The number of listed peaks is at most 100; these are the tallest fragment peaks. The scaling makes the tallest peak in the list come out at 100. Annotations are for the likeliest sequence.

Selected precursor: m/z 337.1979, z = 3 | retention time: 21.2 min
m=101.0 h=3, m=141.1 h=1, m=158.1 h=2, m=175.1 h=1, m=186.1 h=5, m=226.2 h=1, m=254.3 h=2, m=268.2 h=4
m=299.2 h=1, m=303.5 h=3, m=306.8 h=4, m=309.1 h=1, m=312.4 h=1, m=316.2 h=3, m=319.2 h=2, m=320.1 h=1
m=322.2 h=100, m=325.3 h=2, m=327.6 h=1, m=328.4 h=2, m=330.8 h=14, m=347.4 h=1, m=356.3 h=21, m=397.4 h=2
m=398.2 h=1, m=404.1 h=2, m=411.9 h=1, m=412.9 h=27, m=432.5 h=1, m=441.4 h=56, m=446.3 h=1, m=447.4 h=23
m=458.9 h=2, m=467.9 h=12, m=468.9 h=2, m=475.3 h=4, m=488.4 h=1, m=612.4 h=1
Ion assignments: 475.3 (y5), 306.8 (y6++ +H), 356.3 (y7++ +V), 412.9 (y8++ +I), 441.4 (y9++ +G), 268.2 (b5++), 101.0 (a1)
First choice: [Carbamidomethyl]-AGIVHASIGK
P(correct): 0.80
Lower-ranked matches: none
Observed mass: 1008.572 Da

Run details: Species of origin: Staphylococcus aureus subsp. aureus str. Newman. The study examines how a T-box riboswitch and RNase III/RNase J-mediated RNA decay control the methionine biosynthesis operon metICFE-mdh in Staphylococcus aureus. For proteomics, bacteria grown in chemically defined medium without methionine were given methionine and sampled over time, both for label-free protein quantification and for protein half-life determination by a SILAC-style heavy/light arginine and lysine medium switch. Sample details: strain: Newman; material: cells; medium: chemically defined medium without methionine; treatment: methionine addition after methionine deprivation; dose: 10 mM methionine; time: 240 min after methionine addition; method: Orbitrap Elite, label-free. Proteins were digested with trypsin. Note that fragmentation was by CID. Fragment tolerance: 0.5 m/z.